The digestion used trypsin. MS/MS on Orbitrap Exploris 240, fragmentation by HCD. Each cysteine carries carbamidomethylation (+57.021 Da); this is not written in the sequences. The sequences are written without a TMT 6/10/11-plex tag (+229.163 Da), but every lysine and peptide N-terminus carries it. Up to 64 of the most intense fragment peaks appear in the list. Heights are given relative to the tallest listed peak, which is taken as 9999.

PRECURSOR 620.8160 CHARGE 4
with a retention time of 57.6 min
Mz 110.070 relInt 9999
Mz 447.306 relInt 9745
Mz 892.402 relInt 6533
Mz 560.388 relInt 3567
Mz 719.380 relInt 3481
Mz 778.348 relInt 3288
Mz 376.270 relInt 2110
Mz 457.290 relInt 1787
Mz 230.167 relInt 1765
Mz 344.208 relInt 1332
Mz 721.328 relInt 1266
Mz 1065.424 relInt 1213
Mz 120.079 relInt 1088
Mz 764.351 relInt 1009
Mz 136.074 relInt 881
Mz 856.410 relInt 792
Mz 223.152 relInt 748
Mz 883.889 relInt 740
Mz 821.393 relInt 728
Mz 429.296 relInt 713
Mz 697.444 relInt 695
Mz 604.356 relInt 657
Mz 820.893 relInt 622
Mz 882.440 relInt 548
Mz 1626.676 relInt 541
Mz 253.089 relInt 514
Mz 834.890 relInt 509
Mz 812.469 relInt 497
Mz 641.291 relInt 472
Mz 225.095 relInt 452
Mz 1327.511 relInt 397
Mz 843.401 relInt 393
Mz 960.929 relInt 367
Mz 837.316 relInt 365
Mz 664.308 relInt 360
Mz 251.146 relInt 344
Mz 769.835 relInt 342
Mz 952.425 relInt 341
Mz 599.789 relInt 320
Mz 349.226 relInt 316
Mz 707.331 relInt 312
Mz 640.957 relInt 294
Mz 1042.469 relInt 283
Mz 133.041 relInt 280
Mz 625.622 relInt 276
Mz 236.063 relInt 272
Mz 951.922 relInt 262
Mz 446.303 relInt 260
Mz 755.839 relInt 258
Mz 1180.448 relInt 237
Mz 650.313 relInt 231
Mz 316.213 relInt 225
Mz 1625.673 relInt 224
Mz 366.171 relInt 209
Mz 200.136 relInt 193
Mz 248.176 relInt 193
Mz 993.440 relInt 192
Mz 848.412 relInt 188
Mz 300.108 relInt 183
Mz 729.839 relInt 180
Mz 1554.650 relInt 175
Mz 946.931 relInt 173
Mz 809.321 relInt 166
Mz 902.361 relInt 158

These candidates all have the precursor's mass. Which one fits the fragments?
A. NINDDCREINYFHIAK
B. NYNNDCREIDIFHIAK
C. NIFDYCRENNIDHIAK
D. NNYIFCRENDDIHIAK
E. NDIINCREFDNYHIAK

C fits best.

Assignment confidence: very strong
Peaks accounted for: 110.070: H immonium, 120.079: F immonium, 133.041: C(cam) immonium, 136.074: Y immonium, 223.152: HI-CO internal, 225.095: DH-CO internal, 230.167: whole tag, 251.146: HI internal, 253.089: DH internal, 316.213: a1, 344.208: b1, 349.226: y4++, 366.171: IDH internal, 376.270: y1, 429.296: a2, 447.306: y2, 457.290: b2, 560.388: y3, 599.789: b7++, 604.356: b3, 640.957: b13+++, 641.291: b13+++ 13C, 664.308: b8++, 697.444: y4, 719.380: b4, 721.328: b9++, 769.835: b10-NH3++, 778.348: b10++, 812.469: y5, 834.890: b11++, 882.440: b5, 883.889: b12-NH3++, 892.402: b12++, 951.922: b13-H2O++, 952.425: b13-NH3++, 960.929: b13++, 1042.469: b6